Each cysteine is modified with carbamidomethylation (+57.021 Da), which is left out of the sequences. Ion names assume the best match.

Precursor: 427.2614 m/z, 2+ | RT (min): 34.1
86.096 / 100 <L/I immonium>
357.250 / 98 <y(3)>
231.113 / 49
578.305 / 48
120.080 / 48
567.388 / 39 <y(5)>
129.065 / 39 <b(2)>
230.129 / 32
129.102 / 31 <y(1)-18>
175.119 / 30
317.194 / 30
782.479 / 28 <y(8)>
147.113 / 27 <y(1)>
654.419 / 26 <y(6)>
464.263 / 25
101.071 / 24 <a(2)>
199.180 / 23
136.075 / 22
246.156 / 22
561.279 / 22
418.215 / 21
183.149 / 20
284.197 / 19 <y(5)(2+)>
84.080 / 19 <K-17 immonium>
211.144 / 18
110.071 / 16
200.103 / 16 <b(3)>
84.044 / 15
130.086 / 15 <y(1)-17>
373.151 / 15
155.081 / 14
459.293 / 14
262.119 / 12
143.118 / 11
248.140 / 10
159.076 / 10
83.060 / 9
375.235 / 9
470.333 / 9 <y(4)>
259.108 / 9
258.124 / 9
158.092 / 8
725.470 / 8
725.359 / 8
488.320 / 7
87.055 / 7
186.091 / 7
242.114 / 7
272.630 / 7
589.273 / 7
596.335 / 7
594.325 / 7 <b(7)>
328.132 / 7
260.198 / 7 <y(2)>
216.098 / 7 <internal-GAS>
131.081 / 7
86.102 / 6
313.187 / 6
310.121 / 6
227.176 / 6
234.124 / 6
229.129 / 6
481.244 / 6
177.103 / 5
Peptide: AGASPLPLK
Certainty: 99%
Modified residues: none
Monoisotopic mass: 852.5069 Da
Precursor mass error: +1.6 ppm
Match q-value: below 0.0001
Measured neutral mass: 852.508 Da

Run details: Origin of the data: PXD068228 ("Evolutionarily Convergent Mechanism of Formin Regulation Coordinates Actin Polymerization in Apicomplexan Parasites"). The biological material was derived from Toxoplasma gondii ME49. Conditions of this sample: strain: ME49; extract: in-gel tryptic digest. Protease: trypsin. Instrument of acquisition: Orbitrap Eclipse.